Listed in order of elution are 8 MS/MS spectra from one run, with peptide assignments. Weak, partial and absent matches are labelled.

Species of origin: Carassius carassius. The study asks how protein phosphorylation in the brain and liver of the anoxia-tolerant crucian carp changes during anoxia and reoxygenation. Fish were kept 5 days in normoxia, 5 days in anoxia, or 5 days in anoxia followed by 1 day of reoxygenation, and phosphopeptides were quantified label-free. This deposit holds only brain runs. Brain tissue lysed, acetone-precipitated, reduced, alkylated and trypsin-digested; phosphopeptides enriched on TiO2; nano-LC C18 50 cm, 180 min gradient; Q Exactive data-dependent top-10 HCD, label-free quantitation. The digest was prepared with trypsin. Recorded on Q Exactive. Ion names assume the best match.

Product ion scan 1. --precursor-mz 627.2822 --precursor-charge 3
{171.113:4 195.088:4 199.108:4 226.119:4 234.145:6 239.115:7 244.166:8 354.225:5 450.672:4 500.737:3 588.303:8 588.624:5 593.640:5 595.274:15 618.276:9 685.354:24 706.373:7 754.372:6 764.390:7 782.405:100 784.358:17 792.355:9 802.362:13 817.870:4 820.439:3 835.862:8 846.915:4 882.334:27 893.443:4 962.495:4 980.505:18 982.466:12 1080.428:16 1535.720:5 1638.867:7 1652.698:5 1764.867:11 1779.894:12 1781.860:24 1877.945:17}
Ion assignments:
234.15,y2 +SK
588.30,y5 +PQE
685.35,y6 +P
782.41,y7 +P
980.51,y9 +PT
450.67,b7^2+
764.39,y7-H2O
962.50,y9-H2O
354.23,b3-H3PO4
618.28,b5-H3PO4
802.36,b7-H3PO4
882.33,b7-H2O
1080.43,b9-H2O
500.74,b9-H3PO4^2+
171.11,internal-PT-CO
199.11,internal-PT
226.12,internal-PQ
Peptide call: KRS[Phospho]PS[Phospho]PSPTPPPQESK - leaning; alternatively KRS[Phospho]PSPS[Phospho]PTPPPQESK - doubtful
Positional isomers that this scan does not fully resolve.

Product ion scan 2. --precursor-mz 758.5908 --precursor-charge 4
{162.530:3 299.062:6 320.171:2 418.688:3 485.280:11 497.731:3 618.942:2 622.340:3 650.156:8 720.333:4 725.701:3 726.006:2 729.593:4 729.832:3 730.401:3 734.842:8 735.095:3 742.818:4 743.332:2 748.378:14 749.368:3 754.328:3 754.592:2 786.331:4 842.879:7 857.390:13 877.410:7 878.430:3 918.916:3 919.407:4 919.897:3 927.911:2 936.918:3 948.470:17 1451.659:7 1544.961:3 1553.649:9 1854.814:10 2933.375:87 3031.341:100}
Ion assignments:
485.28,y4
622.34,y5 +H
320.17,b2 +YR
720.33,b6
857.39,b7 +H
497.73,b8^2+ +H
742.82,b12^2+
786.33,b13^2+ +S
842.88,b14^2+ +L
936.92,b16^2+ +ST
748.38,y7-H3PO4
877.41,y8-H3PO4
948.47,y9-H3PO4
1553.65,b13-H2O
1854.81,b16-H2O
927.91,b16-H2O^2+
754.33,prec-NH3^4+
3031.34,prec
Peptide call: YRPSSEHHNDNFSLSTIAEGS[Phospho]HPNVR - confident
Modifications: phosphorylation on S21
Calculated monoisotopic mass: 3030.3370 Da
Precursor mass error: -0.9 ppm
Matched intensity: 57%
Stretches of unproven order: Y1-R2, P3-E6, N9-F12, S15-T16, I17-S21, P23-R26

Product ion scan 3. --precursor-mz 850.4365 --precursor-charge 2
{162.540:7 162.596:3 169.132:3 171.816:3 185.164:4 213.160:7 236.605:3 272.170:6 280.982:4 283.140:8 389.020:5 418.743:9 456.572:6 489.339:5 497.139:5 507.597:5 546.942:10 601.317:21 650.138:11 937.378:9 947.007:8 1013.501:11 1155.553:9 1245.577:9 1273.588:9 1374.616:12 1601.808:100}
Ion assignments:
601.32,y5
1273.59,y11
1374.62,y12 +T
213.16,b2 +VI
185.16,a2
Peptide call: VILTDEGEEIPEEVK - fairly confident
Modifications: none
Calculated monoisotopic mass: 1698.8564 Da
Precursor mass error: +1.2 ppm
Matched intensity: 18%
Stretches of unproven order: V1-I2, D5-I10, P11-K15

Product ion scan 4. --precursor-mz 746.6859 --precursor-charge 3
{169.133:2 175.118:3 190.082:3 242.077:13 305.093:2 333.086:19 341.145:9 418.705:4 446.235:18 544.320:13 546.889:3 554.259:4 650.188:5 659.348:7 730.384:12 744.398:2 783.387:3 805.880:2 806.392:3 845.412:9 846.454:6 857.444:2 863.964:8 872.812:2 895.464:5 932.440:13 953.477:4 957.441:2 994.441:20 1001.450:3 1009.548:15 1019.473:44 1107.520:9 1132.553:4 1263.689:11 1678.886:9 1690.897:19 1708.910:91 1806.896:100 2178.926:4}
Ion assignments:
175.12,y1 +R
446.24,y4 +PSS
805.88,y14^2+
1806.90,y16 +PV
953.48,y17^2+ +V
333.09,b3 +DGC[Carbamidomethyl]
806.39,b15^2+
1708.91,y16-H3PO4
305.09,a3
Peptide call: DGC[Carbamidomethyl]VPVFQVRPTAPST[Phospho]PSSR - tentative; alternatively DGC[Carbamidomethyl]VPVFQVRPTAPS[Phospho]TPSSR - doubtful; alternatively DGC[Carbamidomethyl]VPVFQVRPT[Phospho]APSTPSSR - doubtful
Positional isomers that this scan does not fully resolve.

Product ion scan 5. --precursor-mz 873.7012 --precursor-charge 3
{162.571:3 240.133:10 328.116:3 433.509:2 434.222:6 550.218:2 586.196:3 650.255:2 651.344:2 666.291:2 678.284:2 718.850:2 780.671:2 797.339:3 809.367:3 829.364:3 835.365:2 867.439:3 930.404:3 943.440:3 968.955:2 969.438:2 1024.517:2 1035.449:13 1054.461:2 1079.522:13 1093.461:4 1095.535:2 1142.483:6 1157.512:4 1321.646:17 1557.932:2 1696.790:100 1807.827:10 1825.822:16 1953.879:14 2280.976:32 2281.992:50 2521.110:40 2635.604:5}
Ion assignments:
867.44,y7
434.22,y7^2+
1079.52,y9 +PD
1321.65,y11 +LE
718.85,y12^2+ +D
1696.79,y14 +PY
1825.82,y15 +E
1035.45,y17^2+ +DE
2281.99,y19 +PD
1807.83,y15-H2O
968.96,y16-H2O^2+
969.44,y16-NH3^2+
240.13,b3-H3PO4
586.20,internal-PDDEE
Peptide call: S[Phospho]LGPDDEEPYDLEPDYSTANRR - fairly confident
Modifications: phosphorylation on S1
Calculated monoisotopic mass: 2618.0810 Da
Precursor mass error: +0.3 ppm
Matched intensity: 62%
Stretches of unproven order: S1-G3, P4-D5, D6-E7, P9-Y10, L12-E13, P14-D15, Y16-R22

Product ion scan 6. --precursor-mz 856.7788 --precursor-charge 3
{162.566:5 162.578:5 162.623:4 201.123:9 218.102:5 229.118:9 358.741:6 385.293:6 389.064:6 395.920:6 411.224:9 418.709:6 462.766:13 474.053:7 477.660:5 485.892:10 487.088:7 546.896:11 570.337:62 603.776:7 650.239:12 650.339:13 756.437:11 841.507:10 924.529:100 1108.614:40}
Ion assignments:
570.34,y6
756.44,y8 +SV
924.53,y10 +PA
462.77,y10^2+
1108.61,y12 +PS
229.12,b2 +DL
411.22,b4-H2O
201.12,a2
Peptide call: DLLSLNLNTSTSSNPSPASVPIGGAR - tentative

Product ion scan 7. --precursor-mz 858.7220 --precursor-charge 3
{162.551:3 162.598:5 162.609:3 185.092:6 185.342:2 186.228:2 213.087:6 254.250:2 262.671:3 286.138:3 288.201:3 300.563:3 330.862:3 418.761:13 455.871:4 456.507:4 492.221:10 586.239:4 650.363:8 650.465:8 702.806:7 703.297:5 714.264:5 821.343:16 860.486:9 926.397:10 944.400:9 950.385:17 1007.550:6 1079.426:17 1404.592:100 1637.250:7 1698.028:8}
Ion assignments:
492.22,y4
821.34,y7 +EAE
950.39,y8 +E
1079.43,y9 +E
1404.59,y12 +PDI
702.81,y12^2+
185.09,b2 +[Acetyl]-AA
286.14,b3 +T
586.24,b6 +GNE
944.40,b9 +EQT
213.09,internal-PD
Peptide call: [Acetyl]-AATGNEEQTLLPDIEEEAEGMER - fairly confident
Modifications: acetylation on the N-terminus
Calculated monoisotopic mass: 2573.1439 Da
Precursor mass error: +0.1 ppm
Matched intensity: 63%
Stretches of unproven order: A1-A2, G4-E6, E7-T9, P12-I14, E17-E19, G20-R23

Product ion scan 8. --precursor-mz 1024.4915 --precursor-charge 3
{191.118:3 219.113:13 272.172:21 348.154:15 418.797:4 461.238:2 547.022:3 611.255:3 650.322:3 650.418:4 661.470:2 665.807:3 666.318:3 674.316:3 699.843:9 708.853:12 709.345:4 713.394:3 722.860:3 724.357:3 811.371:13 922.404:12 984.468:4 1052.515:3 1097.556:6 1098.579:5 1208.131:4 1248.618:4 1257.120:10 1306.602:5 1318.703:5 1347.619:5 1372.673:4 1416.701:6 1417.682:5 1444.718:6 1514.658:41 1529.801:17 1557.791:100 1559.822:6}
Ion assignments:
272.17,y2 +PR
611.26,y5 +ATS[Phospho]
811.37,y7 +SL
1052.52,y9 +LQ
1514.66,y13
219.11,b2 +FA
348.15,b3 +E
461.24,b4 +L
1444.72,b12
722.86,b12^2+
1557.79,b13 +L
713.39,y7-H3PO4
922.40,y8-NH3
1416.70,y13-H3PO4
708.85,y13-H3PO4^2+
1257.12,y22-H3PO4^2+
191.12,a2
1529.80,a13
Peptide call: FAELPEFRPEEVLPS[Phospho]PTLQSLATS[Phospho]PR - leaning; alternatively FAELPEFRPEEVLPSPT[Phospho]LQSLATS[Phospho]PR - doubtful
Positional isomers that this scan does not fully resolve.